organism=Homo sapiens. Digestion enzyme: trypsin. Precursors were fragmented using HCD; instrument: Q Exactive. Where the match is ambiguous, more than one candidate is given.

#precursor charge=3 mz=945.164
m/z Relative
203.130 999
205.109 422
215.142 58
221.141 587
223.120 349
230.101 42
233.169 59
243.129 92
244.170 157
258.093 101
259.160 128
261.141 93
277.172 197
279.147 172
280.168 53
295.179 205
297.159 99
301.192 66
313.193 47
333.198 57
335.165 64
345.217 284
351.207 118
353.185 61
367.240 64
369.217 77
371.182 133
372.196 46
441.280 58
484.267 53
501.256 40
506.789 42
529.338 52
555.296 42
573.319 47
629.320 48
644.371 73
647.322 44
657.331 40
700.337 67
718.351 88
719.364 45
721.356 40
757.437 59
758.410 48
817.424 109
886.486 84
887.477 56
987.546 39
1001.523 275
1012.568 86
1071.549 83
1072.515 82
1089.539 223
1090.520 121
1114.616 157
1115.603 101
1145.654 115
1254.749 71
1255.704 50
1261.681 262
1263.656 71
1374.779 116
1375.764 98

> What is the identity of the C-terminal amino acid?
Lysine (K)

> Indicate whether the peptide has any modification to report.
Yes. Reportable: carbamidomethylation on C12.

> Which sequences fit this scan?
ELFEQAVSNAPC(+57.02)IIFIDEIDAITPK
Certainty: 0.99
Not ruled out: nothing close

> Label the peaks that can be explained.
215.142 = a_2 | 221.141 = y_4-NH3²⁺ | 244.170 = y_2 | 345.217 = y_3 | 372.196 = b_3-H2O | 441.280 = y_4-NH3 | 484.267 = internal PC(+57.02)II | 501.256 = y_9²⁺ | 529.338 = y_5 | 644.371 = y_6 | 647.322 = b_5 | 700.337 = b_6-H2O | 718.351 = b_6 | 757.437 = y_7 | 817.424 = b_7 | 886.486 = y_8 | 1001.523 = y_9 | 1072.515 = b_10-NH3 | 1089.539 = b_10 | 1114.616 = y_10 | 1261.681 = y_11 | 1374.779 = y_12

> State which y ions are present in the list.
y2, y3, y5, y6, y7, y8, y9, y10, y11 and y12.

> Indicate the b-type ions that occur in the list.
b5, b6, b7 and b10.

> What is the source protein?
Nuclear valosin-containing protein-like (NVL, O15381), residues 348 to 372.